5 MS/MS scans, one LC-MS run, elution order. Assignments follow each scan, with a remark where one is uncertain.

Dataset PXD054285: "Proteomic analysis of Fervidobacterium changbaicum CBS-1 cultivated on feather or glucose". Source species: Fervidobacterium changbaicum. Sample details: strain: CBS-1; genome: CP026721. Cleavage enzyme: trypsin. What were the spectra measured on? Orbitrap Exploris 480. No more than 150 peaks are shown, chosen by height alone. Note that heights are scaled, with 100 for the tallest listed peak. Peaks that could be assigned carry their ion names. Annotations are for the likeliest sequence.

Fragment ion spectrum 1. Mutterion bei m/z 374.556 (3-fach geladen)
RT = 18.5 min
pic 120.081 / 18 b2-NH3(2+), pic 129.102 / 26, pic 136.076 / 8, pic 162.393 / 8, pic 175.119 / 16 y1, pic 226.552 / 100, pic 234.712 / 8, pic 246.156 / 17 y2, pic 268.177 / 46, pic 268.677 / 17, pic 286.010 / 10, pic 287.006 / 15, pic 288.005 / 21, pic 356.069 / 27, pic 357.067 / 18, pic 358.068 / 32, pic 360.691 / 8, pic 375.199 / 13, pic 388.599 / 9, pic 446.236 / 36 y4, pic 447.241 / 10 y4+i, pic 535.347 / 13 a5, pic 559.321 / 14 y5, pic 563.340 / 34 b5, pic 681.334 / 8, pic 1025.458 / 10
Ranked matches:
  VRIGHIAEAR	90%
Modified residues: none
Molecular formula: C48H84N18O13
Matched intensity: 29%
From protein: Pyridoxal 5'-phosphate synthase subunit PdxS (pdxS, A0ABX5QT63)
Position in protein: 81-90
Protein's organism: Fervidobacterium changbaicum
Stretches of unproven order: V1-H5, A7-E8

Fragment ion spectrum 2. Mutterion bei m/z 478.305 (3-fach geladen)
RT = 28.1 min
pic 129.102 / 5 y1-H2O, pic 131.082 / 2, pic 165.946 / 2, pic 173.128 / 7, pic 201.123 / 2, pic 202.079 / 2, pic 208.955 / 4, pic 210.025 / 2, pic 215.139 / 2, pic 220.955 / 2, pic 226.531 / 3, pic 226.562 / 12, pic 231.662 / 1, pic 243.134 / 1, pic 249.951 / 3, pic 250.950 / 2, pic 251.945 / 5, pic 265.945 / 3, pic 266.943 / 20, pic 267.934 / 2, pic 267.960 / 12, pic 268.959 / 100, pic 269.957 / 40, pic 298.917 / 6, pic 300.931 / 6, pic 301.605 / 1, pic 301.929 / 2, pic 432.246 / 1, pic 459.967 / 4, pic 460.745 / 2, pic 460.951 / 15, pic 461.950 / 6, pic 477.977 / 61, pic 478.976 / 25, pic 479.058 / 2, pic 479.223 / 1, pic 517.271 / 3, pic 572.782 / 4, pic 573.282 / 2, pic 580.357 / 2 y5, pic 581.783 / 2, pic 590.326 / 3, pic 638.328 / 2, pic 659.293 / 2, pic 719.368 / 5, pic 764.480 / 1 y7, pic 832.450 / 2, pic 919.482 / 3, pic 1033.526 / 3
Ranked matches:
  KVSIIQALAHKPK	60%
Apparently also in the isolation window: ASLENSLEETKGR (3+), giving y5 590.33, y6 719.37, y7 832.45, y8 919.48, y9 1033.53

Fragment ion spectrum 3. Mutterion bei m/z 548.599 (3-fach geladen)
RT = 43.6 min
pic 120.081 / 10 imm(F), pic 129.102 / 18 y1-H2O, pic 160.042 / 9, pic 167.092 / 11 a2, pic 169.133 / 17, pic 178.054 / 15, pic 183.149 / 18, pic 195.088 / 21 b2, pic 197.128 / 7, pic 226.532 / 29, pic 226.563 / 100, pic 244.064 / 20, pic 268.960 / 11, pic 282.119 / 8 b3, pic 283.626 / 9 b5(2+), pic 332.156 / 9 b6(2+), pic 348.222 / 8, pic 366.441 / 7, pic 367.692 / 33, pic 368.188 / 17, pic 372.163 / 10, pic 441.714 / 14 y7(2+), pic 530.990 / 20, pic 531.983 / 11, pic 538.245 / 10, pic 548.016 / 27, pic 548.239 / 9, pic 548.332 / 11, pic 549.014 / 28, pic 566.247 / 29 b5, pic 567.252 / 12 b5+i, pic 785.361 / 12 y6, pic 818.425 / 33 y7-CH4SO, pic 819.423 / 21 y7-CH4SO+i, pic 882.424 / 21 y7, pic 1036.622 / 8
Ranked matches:
  GHSFHPVPIM(+15.99)FC(+57.02)AK	90%
Modified residues: oxidation on M10 and carbamidomethylation on C12
Molecular formula: C75H110N20O18S2
Matched intensity: 35%
From protein: Probable 2,3-bisphosphoglycerate-independent phosphoglycerate mutase (apgM, A0ABX5QQ66)
Position in protein: 346-359
Protein's organism: Fervidobacterium changbaicum
Stretches of unproven order: G1-H2, F4-H5, I9-K14

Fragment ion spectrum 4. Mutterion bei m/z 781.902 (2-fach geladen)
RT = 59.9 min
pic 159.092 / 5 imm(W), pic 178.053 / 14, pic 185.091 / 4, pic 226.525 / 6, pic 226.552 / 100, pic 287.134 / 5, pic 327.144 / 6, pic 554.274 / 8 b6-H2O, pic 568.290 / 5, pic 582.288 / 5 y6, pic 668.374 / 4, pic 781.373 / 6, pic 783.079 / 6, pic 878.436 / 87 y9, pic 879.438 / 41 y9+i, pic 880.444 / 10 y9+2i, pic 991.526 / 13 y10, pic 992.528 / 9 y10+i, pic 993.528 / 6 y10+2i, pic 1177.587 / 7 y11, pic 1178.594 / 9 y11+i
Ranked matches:
  GAVGTWLPAQGGSAYK	90%
Modified residues: none
Molecular formula: C71H107N19O21
Matched intensity: 56%
From protein: Sugar ABC transporter substrate-binding protein (CBS1_03595, A0ABX5QR18)
Position in protein: 336-351
Protein's organism: Fervidobacterium changbaicum
Stretches of unproven order: G1-T5, P8-Q10, G11-K16

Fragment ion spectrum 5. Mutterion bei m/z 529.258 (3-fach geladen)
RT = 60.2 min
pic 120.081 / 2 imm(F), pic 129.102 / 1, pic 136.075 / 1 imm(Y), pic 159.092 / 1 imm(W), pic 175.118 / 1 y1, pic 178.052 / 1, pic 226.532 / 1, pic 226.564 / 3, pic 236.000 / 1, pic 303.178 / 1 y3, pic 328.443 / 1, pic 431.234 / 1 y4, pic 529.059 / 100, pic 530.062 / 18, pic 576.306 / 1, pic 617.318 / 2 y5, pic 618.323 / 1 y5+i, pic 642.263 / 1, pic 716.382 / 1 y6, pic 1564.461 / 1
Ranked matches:
  EKNMYGFVWQGAR	90%
Modified residues: none
Molecular formula: C72H104N20O19S
Matched intensity: 7%
From protein: ABC transporter substrate-binding protein (CBS1_00235, A0ABX5QVM0)
Position in protein: 173-185
Protein's organism: Fervidobacterium changbaicum
Stretches of unproven order: E1-F7, G11-A12